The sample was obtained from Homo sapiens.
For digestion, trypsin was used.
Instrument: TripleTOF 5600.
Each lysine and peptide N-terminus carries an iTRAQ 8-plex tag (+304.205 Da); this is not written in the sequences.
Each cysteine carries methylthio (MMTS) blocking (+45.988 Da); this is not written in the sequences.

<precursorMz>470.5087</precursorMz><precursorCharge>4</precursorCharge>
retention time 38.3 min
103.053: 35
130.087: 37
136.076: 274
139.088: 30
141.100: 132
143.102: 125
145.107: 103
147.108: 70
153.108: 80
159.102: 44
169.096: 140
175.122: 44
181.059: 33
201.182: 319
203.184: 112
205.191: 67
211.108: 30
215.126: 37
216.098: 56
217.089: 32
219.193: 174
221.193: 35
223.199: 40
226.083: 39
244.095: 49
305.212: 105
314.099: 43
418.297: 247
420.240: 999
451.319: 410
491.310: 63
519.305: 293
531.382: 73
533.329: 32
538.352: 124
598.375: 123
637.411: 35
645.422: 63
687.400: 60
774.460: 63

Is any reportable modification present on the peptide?
No reportable modification.

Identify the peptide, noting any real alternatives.
DVPAYSQDTFK 99%

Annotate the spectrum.
- y1, 451.319
- b1, 420.240
- b2, 519.305
- b4, 687.400
- a2, 491.310
- int(PA), 169.096
- int(SQ), 216.098
- int(QD), 244.095
- immonium Y, 136.076
- whole tag, 305.212

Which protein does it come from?
Dolichyl-diphosphooligosaccharide--protein glycosyltransferase subunit 1 (RPN1, P04843), residues 205 to 215.